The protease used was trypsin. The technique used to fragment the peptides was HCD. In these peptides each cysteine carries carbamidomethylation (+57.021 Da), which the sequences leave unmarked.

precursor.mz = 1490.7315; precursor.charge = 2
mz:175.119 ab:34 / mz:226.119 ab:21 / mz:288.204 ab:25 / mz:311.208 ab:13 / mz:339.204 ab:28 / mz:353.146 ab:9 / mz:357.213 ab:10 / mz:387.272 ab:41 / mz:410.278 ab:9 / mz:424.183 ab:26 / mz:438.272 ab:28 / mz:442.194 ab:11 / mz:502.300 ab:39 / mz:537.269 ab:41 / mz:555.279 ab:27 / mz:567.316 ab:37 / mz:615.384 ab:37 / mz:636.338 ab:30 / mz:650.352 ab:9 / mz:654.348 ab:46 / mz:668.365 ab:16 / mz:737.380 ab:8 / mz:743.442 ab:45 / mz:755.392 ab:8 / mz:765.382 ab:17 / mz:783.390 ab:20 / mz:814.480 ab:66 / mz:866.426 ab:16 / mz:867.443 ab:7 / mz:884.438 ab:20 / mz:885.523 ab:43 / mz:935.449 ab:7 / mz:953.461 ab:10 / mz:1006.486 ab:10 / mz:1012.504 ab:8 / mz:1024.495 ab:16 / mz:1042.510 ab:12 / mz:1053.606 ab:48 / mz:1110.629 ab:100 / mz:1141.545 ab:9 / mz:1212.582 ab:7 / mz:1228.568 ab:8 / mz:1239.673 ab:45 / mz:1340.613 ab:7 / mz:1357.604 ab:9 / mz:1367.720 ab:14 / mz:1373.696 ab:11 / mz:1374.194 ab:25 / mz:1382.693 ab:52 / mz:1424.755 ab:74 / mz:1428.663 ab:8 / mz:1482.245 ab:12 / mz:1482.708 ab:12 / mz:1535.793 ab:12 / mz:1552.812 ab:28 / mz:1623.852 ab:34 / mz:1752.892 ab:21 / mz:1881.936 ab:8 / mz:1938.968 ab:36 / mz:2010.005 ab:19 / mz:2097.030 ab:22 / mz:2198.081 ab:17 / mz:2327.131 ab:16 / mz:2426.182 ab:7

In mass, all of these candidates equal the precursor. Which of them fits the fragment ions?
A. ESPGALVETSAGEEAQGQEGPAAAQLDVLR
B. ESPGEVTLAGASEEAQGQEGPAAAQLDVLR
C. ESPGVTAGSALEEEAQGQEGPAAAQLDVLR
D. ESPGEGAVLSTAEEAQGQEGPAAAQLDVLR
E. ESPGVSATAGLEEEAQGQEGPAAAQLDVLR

Answer: A

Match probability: 99%
Explained peaks: y1 (175.119); int. PGA (226.119); y2 (288.204); int. PGAL (339.204); b4-H2O (353.146); y3 (387.272); b5-H2O (424.183); int. PGALV (438.272); b5 (442.194); y4 (502.300); b6-H2O (537.269); b6 (555.279); int. PGALVE (567.316); y5 (615.384); b7-H2O (636.338); b7 (654.348); y6 (743.442); a8 (755.392); b8-H2O (765.382); b8 (783.390); y7 (814.480); b9-H2O (866.426); b9 (884.438); y8 (885.523); b10-H2O (953.461); b11-H2O (1024.495); b11 (1042.510); y10 (1053.606); y11 (1110.629); b13 (1228.568); y12 (1239.673); b14 (1357.604); y13 (1367.720); y28-H2O++ (1373.696); y28-NH3++ (1374.194); y28++ (1382.693); y14 (1424.755); b15 (1428.663); y15-NH3 (1535.793); y15 (1552.812); y16 (1623.852); y17 (1752.892); y18 (1881.936); y19 (1938.968); y20 (2010.005); y21 (2097.030); y22 (2198.081); y23 (2327.131); y24 (2426.182)